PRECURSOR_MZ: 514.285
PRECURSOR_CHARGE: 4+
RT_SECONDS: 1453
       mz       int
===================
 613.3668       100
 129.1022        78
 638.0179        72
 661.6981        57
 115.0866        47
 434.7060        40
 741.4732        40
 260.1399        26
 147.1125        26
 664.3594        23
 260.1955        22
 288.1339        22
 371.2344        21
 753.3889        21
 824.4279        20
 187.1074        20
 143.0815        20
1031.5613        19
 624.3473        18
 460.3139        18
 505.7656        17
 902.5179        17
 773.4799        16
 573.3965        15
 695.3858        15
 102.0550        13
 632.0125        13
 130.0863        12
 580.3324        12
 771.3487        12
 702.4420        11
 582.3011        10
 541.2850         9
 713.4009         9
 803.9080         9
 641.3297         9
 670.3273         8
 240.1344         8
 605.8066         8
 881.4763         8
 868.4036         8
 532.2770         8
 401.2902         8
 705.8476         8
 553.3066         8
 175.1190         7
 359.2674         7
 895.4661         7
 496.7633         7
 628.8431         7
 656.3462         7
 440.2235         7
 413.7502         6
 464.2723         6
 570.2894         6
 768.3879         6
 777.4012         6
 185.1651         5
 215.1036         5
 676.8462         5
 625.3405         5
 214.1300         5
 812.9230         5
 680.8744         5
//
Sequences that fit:
1. AAGRPELAEKEEAEITVLK: confident, 98%
Modifications: none | Monoisotopic mass: 2053.1055 Da | Matched intensity: 48% | Cleavages seen: 14 of 18 | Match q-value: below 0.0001 | Protein: GatB/YqeY domain protein (Amuc_0067, B2ULC3) | Position in protein: 80-98 | Order not shown by the fragments: G3-E6, A8-E9
Fragment matches: 147.1125 -> y1; 260.1955 -> y2; 359.2674 -> y3; 460.3139 -> y4; 573.3965 -> y5; 702.4420 -> y6; 773.4799 -> y7; 902.5179 -> y8; 1031.5613 -> y9; 580.3324 -> y10++; 638.0179 -> y17+++; 661.6981 -> y18+++; 143.0815 -> b2; 582.3011 -> b6; 695.3858 -> b7; 895.4661 -> b9; 641.3297 -> b12++; 676.8462 -> b13++; 532.2770 -> b15+++; 129.1022 -> y1-H2O; 130.0863 -> y1-NH3; 115.0866 -> a2; 440.2235 -> int(GRPE); 102.0550 -> Imm-E

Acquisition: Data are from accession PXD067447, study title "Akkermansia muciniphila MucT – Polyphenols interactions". The sample was taken from Akkermansia muciniphila ATCC BAA-835. Conditions of this sample: strain: MucT (ATCC BAA-835); material: cells; medium: basal medium; treatment: vehicle control; time: 12 h. Cleavage enzyme: trypsin. Spectra were acquired by HCD fragmentation; the instrument was Orbitrap Exploris 480.